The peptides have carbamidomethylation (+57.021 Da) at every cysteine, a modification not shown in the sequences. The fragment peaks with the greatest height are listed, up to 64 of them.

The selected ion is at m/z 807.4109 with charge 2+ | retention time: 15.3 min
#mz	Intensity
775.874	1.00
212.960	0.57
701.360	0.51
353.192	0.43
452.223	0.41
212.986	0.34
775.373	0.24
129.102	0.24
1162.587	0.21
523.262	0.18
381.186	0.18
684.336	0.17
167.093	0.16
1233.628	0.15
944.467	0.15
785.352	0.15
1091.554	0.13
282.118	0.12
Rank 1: VSGHAAFDKPATNGNK
Match confidence: 0.90
Alternatives: none
Mods: none; Molecular formula: C69H108N22O23; Bond coverage: 6 of 15; Protein match: WH1 domain-containing protein (DPMN_088848, A0A9D4KVA4); Neutral mass: 1612.807 Da; Order not fixed by the main ion series: V1-H4, P10-K16
Explained peaks: {"701.36": "y7", "944.47": "y9", "1091.55": "y10", "1162.59": "y11", "1233.63": "y12", "381.19": "b4", "452.22": "b5", "523.26": "b6", "785.35": "b8", "129.10": "y1-H2O", "684.34": "y7-NH3", "353.19": "a4", "282.12": "internal SGH"}

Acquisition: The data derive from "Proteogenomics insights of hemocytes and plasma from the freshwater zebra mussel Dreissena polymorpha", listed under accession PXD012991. Sample: Dreissena polymorpha. Protease used: trypsin. The instrument was Q Exactive.